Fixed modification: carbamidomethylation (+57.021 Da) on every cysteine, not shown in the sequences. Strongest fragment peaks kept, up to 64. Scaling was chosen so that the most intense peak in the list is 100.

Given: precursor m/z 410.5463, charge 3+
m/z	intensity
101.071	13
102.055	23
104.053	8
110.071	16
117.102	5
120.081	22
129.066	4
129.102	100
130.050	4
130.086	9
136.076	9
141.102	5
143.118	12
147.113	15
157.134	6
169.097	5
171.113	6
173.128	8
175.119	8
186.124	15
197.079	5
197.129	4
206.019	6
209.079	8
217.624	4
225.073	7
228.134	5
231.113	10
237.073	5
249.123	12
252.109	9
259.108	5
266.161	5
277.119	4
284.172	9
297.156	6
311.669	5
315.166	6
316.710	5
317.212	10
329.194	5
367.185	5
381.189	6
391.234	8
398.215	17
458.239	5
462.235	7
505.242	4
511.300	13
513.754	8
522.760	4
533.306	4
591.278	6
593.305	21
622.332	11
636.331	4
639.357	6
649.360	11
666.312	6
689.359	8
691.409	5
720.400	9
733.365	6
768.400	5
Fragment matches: 147.113 is y_1 +K | 284.172 is y_2 +H | 398.215 is y_3 +N | 511.300 is y_4 +I | 639.357 is y_5 +Q | 768.400 is y_6 +E | 458.239 is y_7 2+ +F | 522.760 is y_8 2+ +E | 186.124 is b_2 +GK | 315.166 is b_3 +E | 462.235 is b_4 +F | 591.278 is b_5 +E | 129.102 is y_1-H2O | 130.086 is y_1-NH3 | 266.161 is y_2-H2O | 381.189 is y_3-NH3 | 622.332 is y_5-NH3 | 311.669 is y_5-NH3 2+ | 513.754 is y_8-H2O 2+ | 169.097 is b_2-NH3 | 297.156 is b_3-H2O | 101.071 is imm Q | 102.055 is imm E | 110.071 is imm H | 120.081 is imm F
Match: GKEFEQINHK
Confidence in the match: 99%
Lower-ranked matches: none in contention
Chemical formula: C54H84N16O17 | Theoretical neutral mass: 1228.6200 Da | Explained intensity: 55% | Measured neutral mass: 1228.617 Da | Order taken from the database: G1-K2

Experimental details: Digestion: trypsin. The instrument in this experiment was Orbitrap Exploris 480; ions were fragmented by HCD.